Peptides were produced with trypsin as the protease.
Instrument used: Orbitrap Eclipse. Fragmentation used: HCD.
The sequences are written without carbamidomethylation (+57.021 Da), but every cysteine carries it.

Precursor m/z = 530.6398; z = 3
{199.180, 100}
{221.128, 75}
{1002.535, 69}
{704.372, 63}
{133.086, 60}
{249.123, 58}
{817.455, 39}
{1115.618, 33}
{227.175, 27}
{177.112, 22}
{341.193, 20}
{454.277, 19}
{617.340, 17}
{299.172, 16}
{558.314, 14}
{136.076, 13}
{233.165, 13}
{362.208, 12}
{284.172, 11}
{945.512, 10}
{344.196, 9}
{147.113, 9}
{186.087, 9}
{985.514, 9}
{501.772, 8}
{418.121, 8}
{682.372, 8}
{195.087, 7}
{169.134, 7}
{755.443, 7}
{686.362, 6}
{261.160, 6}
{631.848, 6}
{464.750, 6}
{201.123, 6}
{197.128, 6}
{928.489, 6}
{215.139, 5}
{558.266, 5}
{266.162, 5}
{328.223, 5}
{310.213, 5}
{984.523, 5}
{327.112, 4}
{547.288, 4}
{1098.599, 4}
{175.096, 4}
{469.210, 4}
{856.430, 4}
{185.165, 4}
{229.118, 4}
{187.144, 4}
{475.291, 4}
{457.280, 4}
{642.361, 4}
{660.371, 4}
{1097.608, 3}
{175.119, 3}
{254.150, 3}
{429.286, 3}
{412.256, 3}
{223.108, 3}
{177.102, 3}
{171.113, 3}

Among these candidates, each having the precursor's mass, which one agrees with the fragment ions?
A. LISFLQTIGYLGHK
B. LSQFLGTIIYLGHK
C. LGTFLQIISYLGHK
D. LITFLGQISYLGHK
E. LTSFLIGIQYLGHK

D, sequence LITFLGQISYLGHK.

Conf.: very high, 99%
Assignments: 199.180: a(2), 221.128: internal TF-CO, 1002.535: y(9), 704.372: y(6), 249.123: internal TF, 817.455: y(7), 1115.618: y(10), 227.175: b(2), 341.193: y(3), 454.277: y(4), 617.340: y(5), 299.172: internal LGQ, 558.314: y(10) 2+, 136.076: imm Y, 233.165: internal FL-CO, 362.208: internal ITF, 284.172: y(2), 945.512: y(8), 344.196: internal ITF-H2O, 147.113: y(1), 186.087: internal GQ, 985.514: y(9)-NH3, 501.772: y(9) 2+, 682.372: y(12) 2+, 195.087: internal GH, 755.443: b(7)-H2O, 686.362: y(6)-H2O, 261.160: internal FL, 631.848: y(11) 2+, 464.750: y(8)-NH3 2+, 201.123: internal IS, 197.128: internal IT-H2O, 928.489: y(8)-NH3, 215.139: internal IT, 266.162: y(2)-H2O, 328.223: b(3), 310.213: b(3)-H2O, 984.523: y(9)-H2O, 1098.599: y(10)-NH3, 187.144: internal IT-CO, 475.291: b(4), 457.280: b(4)-H2O, 1097.608: y(10)-H2O, 412.256: internal LGQI, 171.113: internal LG